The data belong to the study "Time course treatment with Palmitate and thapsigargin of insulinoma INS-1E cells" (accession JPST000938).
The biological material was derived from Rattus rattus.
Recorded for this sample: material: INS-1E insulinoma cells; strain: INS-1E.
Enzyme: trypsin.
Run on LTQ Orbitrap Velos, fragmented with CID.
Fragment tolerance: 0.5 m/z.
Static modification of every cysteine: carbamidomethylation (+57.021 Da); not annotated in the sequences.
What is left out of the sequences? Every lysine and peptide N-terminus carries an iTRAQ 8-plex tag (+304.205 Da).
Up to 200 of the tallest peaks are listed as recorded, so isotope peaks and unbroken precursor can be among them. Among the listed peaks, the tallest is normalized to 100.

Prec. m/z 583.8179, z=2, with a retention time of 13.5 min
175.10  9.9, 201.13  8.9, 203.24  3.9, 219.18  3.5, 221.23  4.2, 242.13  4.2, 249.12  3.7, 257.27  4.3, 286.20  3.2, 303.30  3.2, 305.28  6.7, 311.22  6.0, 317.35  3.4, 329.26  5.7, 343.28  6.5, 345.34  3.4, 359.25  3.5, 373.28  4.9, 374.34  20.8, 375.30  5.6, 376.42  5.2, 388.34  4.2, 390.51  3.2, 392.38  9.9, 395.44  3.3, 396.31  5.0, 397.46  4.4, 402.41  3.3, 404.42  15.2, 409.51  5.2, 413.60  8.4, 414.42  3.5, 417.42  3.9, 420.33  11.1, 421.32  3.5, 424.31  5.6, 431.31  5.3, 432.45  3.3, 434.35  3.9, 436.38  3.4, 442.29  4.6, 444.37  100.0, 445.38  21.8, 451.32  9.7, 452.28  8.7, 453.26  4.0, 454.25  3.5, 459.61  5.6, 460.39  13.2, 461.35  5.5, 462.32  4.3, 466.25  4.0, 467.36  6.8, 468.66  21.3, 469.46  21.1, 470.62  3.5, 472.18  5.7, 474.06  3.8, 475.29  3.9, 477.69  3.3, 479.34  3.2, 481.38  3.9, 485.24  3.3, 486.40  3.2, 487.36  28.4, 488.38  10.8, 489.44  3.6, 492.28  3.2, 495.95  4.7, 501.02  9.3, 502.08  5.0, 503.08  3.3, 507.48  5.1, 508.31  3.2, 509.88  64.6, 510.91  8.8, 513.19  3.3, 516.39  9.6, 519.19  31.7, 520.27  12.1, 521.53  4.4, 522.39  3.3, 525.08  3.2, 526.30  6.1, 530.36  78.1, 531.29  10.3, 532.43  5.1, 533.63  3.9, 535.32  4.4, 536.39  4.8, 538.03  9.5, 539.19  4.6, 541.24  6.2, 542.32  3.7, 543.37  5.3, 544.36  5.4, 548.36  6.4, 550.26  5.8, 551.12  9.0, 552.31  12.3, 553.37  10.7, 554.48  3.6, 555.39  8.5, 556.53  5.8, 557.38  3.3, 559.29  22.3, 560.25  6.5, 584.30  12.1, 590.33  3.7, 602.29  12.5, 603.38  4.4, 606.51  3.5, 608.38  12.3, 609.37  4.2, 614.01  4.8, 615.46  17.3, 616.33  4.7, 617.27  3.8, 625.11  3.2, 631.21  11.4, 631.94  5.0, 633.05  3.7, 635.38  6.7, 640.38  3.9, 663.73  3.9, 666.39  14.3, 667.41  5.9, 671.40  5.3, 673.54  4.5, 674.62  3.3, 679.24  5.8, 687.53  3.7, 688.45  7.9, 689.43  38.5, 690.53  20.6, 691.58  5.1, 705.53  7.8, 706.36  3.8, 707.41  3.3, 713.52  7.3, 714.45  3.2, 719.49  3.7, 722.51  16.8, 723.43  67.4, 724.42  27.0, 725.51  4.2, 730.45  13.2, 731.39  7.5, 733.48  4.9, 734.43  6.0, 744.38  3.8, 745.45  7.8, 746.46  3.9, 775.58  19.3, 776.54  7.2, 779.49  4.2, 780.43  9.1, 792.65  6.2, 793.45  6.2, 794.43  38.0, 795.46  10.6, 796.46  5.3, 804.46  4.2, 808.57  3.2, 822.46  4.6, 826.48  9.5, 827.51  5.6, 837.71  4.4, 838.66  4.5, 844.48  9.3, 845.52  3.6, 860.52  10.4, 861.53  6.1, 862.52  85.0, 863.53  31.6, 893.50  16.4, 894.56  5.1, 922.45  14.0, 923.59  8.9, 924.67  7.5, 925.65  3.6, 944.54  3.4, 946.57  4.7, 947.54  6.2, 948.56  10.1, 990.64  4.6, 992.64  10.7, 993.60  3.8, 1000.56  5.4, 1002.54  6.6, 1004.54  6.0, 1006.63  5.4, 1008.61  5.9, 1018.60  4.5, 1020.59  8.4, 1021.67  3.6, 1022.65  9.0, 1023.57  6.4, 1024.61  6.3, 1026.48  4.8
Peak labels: 175.10 is y1, 444.37 is y4, 559.29 is y5, 688.45 is y6, 775.58 is y7, 392.38 is b1, 479.34 is b2, 608.38 is b3, 723.43 is b4, 780.43 is b5, 893.50 is b6, 992.64 is b7, 590.33 is b3-H2O, 451.32 is a2, 445.38 is y4 isotope, 560.25 is y5 isotope, 609.37 is b3 isotope, 724.42 is b4 isotope, 776.54 is y7 isotope, 894.56 is b6 isotope, 993.60 is b7 isotope
Putative peptide: SSEDGIVR (almost certain, 99%)
Chemical formula: C41[13C]7H83N14[15N]O18
Calculated mass: 1165.6246 Da
Mass error: -2.8 ppm
Backbone bonds with an ion: 7 of 7